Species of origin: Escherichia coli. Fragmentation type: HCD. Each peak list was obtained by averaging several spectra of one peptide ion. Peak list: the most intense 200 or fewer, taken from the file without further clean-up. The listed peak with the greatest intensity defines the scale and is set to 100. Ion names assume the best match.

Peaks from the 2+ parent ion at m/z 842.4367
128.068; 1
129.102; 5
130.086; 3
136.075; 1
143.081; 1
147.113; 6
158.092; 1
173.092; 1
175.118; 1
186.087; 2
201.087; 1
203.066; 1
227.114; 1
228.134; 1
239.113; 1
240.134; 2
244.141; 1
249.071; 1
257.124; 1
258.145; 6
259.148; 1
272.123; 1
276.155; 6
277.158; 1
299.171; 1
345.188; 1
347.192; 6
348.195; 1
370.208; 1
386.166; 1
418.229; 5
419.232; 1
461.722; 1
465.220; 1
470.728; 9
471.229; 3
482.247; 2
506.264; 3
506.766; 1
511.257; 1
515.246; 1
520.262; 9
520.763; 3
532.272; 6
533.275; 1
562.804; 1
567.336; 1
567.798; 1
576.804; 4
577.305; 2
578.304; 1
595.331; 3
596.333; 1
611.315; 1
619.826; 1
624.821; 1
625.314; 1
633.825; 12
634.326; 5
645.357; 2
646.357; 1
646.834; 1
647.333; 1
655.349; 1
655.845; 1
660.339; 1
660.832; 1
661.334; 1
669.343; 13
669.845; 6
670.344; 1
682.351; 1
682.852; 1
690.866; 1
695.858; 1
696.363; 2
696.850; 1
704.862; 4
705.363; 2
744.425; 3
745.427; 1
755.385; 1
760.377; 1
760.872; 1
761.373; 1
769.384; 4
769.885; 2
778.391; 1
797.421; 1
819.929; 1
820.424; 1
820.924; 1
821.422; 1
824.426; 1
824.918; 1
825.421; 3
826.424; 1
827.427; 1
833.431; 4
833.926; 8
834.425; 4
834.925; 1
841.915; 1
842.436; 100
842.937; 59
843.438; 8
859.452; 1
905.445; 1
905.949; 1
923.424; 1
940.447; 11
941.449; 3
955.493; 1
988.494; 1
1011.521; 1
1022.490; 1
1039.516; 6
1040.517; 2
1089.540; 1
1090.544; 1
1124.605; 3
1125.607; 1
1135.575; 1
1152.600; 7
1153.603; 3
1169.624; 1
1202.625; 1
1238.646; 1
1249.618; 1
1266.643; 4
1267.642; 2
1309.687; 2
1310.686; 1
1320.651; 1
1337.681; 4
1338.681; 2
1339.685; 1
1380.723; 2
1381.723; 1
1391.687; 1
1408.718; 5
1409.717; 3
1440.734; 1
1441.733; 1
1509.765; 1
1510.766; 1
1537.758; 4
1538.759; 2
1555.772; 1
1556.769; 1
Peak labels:
ion	m/z
y1-H2O	129.102
y1-NH3	130.086
internal AA	143.081
y1	147.113
internal NA-CO	158.092
internal AE-CO	173.092
internal NA	186.087
internal AE	201.087
b2-NH3	227.114
internal IN	228.134
internal TH	239.113
b2	244.141
internal NAA	257.124
y2-H2O	258.145
y2-H2O M+1	259.148
internal AAE	272.123
y2	276.155
y2 M+1	277.158
internal INA	299.171
b3	345.188
y3	347.192
y3 M+1	348.195
internal INAA	370.208
internal NAAE	386.166
y4	418.229
y4 M+1	419.232
b8-H2O++	461.722
b4-NH3	465.220
b8++	470.728
b8++ M+1	471.229
b4	482.247
b9-H2O++	511.257
y5-NH3	515.246
b9++	520.262
b9++ M+1	520.763
y5	532.272
y5 M+1	533.275
a5	567.336
b10-H2O++	567.798
b10++	576.804
b10++ M+1	577.305
b5	595.331
b5 M+1	596.333
b11-H2O++	624.821
b11-NH3++	625.314
b11++	633.825
b11++ M+1	634.326
y6	645.357
y6 M+1	646.357
b12-H2O++	660.339
b12-NH3++	660.832
b12-NH3++ M+1	661.334
b12++	669.343
b12++ M+1	669.845
b12++ M+2	670.344
b13-H2O++	695.858
b13++	704.862
b13++ M+1	705.363
y7	744.425
y7 M+1	745.427
b14-H2O++	760.377
b14-NH3++	760.872
b14-NH3++ M+1	761.373
b14++	769.384
b14++ M+1	769.885
a7	797.421
b7	825.421
b7 M+1	826.424
b7 M+2	827.427
parent-H2O++	833.431
parent-NH3++	833.926
parent-NH3++ M+1	834.425
parent-NH3++ M+2	834.925
parent++	842.436
parent++ M+1	842.937
parent++ M+2	843.438
y8	859.452
b8-NH3	923.424
b8	940.447
b8 M+1	941.449
y9	988.494
a9	1011.521
b9-NH3	1022.490
b9	1039.516
b9 M+1	1040.517
y10	1089.540
y10 M+1	1090.544
a10	1124.605
a10 M+1	1125.607
b10-NH3	1135.575
b10	1152.600
b10 M+1	1153.603
y11	1202.625
a11	1238.646
b11-NH3	1249.618
b11	1266.643
b11 M+1	1267.642
a12	1309.687
a12 M+1	1310.686
b12-NH3	1320.651
b12	1337.681
b12 M+1	1338.681
b12 M+2	1339.685
a13	1380.723
a13 M+1	1381.723
b13-NH3	1391.687
b13	1408.718
b13 M+1	1409.717
y13	1440.734
y13 M+1	1441.733
a14	1509.765
a14 M+1	1510.766
b14	1537.758
b14 M+1	1538.759
Sequence: SRTHLTEDVINAAEK [99%]
Modified residues: none
Molecular formula: C70H118N22O26
Explained intensity: 94%
Backbone bonds with an ion: 13 of 14
From protein: D-3-phosphoglycerate dehydrogenase (serA, P0A9T0)
Residues: 61-75
Taxon: Escherichia coli
Order not shown by the fragments: S1-R2